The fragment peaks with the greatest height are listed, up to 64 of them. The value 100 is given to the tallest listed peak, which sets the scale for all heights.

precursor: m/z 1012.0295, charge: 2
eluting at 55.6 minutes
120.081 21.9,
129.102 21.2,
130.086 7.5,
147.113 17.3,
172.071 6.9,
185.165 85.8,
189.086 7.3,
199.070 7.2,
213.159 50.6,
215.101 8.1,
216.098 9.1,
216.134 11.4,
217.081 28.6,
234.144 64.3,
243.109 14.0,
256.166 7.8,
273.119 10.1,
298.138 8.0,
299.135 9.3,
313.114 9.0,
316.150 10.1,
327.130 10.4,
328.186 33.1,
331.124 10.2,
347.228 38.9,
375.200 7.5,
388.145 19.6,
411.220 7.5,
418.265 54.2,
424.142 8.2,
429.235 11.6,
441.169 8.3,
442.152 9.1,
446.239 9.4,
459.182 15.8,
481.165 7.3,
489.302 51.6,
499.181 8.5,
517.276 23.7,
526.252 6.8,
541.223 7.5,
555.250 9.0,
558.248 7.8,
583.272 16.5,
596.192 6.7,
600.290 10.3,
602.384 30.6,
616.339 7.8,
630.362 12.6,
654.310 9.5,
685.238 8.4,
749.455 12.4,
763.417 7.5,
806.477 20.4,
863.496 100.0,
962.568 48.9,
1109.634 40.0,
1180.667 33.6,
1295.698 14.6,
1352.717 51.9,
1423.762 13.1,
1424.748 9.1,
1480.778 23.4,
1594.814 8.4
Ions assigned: 147.11 -> y1 +K, 234.14 -> y2 +S, 347.23 -> y3 +L, 418.27 -> y4 +A, 489.30 -> y5 +A, 602.38 -> y6 +L, 749.46 -> y7 +F, 806.48 -> y8 +G, 863.50 -> y9 +G, 962.57 -> y10 +V, 1109.63 -> y11 +F, 1180.67 -> y12 +A, 1295.70 -> y13 +D, 1352.72 -> y14 +G, 1423.76 -> y15 +A, 1480.78 -> y16 +G, 1594.81 -> y17 +N, 213.16 -> b2 +IV, 328.19 -> b3 +D, 429.24 -> b4 +T, 129.10 -> y1-18, 130.09 -> y1-17, 216.13 -> y2-18, 411.22 -> b4-18, 526.25 -> b5-17, 583.27 -> b6-17, 654.31 -> b7-17, 185.17 -> a2, 172.07 -> NG internal, 189.09 -> DT-28 internal, 199.07 -> DT-18 internal, 215.10 -> VD internal, 216.10 -> TN internal, 217.08 -> DT internal, 243.11 -> NGA internal, 256.17 -> LAA internal, 273.12 -> TNG internal, 298.14 -> VDT-18 internal, 313.11 -> DTN-18 internal, 316.15 -> VDT internal, 331.12 -> DTN internal, 375.20 -> AFVG internal, 388.15 -> DTNG internal, 120.08 -> F immonium
Suggested sequence: IVDTNGAGDAFVGGFLAALSK [very strong]
Molecular formula: C91H143N23O29 | Calculated monoisotopic mass: 2022.0422 Da | Precursor mass error: +1.1 ppm | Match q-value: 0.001 | Residues the ladder does not order: I1-V2

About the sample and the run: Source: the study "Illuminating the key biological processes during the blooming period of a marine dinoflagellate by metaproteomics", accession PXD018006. organism=Prorocentrum donghaiense. Trypsin digestion, Strata-X C18 desalting, high-pH reversed-phase fractionation into 10 fractions, each analysed twice by nano-LC-MS/MS on a Q Exactive HF, data-dependent top-30 acquisition, label-free. Recorded for this sample: material: cells (field phytoplankton); setting: coastal sea, dinoflagellate bloom area; extract: tryptic peptides, high-pH reversed-phase fraction. Digested with trypsin. Recorded with HCD fragmentation (instrument: Q Exactive HF).